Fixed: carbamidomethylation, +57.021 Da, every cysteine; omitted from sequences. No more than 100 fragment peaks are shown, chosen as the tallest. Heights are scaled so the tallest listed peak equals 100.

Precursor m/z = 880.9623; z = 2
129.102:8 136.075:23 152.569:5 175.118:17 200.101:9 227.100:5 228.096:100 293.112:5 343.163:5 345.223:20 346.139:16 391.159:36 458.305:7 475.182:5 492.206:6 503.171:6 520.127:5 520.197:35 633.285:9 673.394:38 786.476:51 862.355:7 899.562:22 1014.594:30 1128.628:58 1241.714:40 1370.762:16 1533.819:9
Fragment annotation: immonium Y 136.075, y1 175.118, a2 200.101, b2 228.096, internal YE 293.112, y3 345.223, b3 391.159, y4 458.305, a4 492.206, b4-NH3 503.171, b4 520.197, b5 633.285, y6 673.394, y7 786.476, b7 862.355, y8 899.562, y9 1014.594, y10 1128.628, y11 1241.714, y12 1370.762, y13 1533.819
Shortlist:
1. (+26.02)-SNYELNDILSQLGIR - 85%
Modified residues: an acetaldehyde adduct on the N-terminus | Theoretical neutral mass: 1759.9105 Da | Mass error: -0.2 ppm | Share of listed intensity explained: 92% | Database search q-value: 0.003 | Order not fixed by the main ion series: S1-N2, S10-Q11, G13-I14

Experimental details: Protease: trypsin.